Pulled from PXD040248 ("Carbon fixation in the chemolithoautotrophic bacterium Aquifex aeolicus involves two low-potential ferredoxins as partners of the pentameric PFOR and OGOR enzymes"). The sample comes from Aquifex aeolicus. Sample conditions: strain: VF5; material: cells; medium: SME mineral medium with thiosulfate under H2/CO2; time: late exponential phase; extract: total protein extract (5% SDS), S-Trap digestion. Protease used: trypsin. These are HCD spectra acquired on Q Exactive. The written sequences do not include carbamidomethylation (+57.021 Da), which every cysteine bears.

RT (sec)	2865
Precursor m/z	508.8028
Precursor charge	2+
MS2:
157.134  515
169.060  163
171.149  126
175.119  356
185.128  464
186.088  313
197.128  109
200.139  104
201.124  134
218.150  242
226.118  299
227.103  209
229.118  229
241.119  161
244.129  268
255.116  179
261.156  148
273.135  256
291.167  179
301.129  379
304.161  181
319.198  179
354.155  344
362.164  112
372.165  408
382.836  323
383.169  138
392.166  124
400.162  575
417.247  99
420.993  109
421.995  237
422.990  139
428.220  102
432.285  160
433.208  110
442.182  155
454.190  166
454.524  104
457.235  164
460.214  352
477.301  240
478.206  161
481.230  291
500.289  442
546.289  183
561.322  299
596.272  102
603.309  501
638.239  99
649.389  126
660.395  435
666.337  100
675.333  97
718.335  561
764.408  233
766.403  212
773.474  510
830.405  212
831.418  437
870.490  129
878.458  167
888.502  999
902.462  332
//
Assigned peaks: y2 +AK (218.150), y3 +T (319.198), y4 +L (432.285), y5 +E (561.322), y6 +V (660.395), y7 +I (773.474), y8 +D (888.502), b2 +KD (244.129), b8 (870.490), y2-H2O (200.139), y2-NH3 (201.124), b2-H2O (226.118), b2-NH3 (227.103), precursor-NH3²⁺ (500.289)
Best match: KDIVELTAK - secure
Chemical formula: C45H81N11O15
Calculated mass: 1015.5914 Da
Error: -0.3 ppm
Matched intensity: 28%
Bond coverage: 8 of 8
Source protein: RNA-binding protein KhpA (khpA, O66524)
Protein positions: 5-13
Residues whose order the peaks leave open: none